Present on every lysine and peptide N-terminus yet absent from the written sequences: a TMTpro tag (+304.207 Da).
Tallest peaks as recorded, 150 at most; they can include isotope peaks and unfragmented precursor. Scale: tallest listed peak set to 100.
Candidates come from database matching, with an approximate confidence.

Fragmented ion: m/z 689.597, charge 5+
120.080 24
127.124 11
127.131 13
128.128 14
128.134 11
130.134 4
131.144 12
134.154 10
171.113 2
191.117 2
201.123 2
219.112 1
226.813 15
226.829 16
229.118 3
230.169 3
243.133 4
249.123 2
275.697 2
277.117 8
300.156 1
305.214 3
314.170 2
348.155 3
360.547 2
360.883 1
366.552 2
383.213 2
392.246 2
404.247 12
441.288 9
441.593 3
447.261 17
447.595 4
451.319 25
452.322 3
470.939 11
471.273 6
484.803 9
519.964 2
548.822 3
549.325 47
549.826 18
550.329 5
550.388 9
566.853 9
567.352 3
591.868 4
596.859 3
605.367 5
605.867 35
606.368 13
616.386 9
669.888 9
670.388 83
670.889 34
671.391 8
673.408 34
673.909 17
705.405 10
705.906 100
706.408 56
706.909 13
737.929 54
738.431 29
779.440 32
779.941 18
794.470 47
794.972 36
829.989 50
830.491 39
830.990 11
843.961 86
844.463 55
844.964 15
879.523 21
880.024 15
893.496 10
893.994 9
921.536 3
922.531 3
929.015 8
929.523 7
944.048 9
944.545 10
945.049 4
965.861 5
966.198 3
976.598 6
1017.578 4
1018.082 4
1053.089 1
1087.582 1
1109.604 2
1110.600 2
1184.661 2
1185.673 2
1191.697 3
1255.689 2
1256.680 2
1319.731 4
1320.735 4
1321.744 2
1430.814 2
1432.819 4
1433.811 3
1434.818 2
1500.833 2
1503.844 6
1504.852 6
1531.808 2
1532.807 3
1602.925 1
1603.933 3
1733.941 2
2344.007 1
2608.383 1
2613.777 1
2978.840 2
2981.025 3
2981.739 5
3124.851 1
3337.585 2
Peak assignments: 451.319 y1 +K, 550.388 y2 +V, 275.697 y2^2+, 976.598 y6, 566.853 y7^2+ +R, 616.386 y8^2+ +V, 673.408 y9^2+ +N, 737.929 y10^2+ +E, 794.470 y11^2+ +L, 829.989 y12^2+ +A, 879.523 y13^2+ +V, 944.048 y14^2+ +E, 1017.578 y15^2+ +F, 1053.089 y16^2+ +A, 392.246 b1 +S, 441.288 b3^2+ +GK, 484.803 b4^2+ +S, 549.325 b5^2+ +E, 605.867 b6^2+ +L, 670.388 b7^2+ +E, 705.906 b8^2+ +A, 779.440 b9^2+ +F, 843.961 b10^2+ +E, 893.496 b11^2+ +V, 929.015 b12^2+ +A, 596.859 b6-H2O^2+, 171.113 int. VA, 191.117 int. AF-CO, 201.123 int. TV, 219.112 int. AF, 229.118 int. EV, 243.133 int. EL, 249.123 int. FE-CO, 277.117 int. FE, 300.156 int. EVA, 314.170 int. LEA, 348.155 int. EAF, 706.408 int. GKSE, 120.080 immonium F, 305.214 whole tag, 127.124 tag reporter, 127.131 tag reporter, 128.128 tag reporter, 128.134 tag reporter, 130.134 tag reporter, 131.144 tag reporter, 134.154 tag reporter, 452.322 y1 M+1, 549.826 b5^2+ M+1, 550.329 b5^2+ M+2, 567.352 y7^2+ M+1, 606.368 b6^2+ M+1, 670.889 b7^2+ M+1, 671.391 b7^2+ M+2, 673.909 y9^2+ M+1, 738.431 y10^2+ M+1, 779.941 b9^2+ M+1, 794.972 y11^2+ M+1, 830.491 y12^2+ M+1, 830.990 y12^2+ M+2, 844.463 b10^2+ M+1, 844.964 b10^2+ M+2, 880.024 y13^2+ M+1, 893.994 b11^2+ M+1, 929.523 b12^2+ M+1, 944.545 y14^2+ M+1, 945.049 y14^2+ M+2, 1018.082 y15^2+ M+1
Proposed sequence: SGKSELEAFEVALENVRPTVEVK - 99%
Modifications: only the fixed ones
Calculated monoisotopic mass: 3442.9493 Da
Intensity explained: 84%
Bonds covered: 18 of 22
Neutral mass: 3442.949 Da
Residues the ladder does not order: G2-K3, P18-E21

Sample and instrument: Enzyme: trypsin. Source instrument: Orbitrap Fusion Lumos.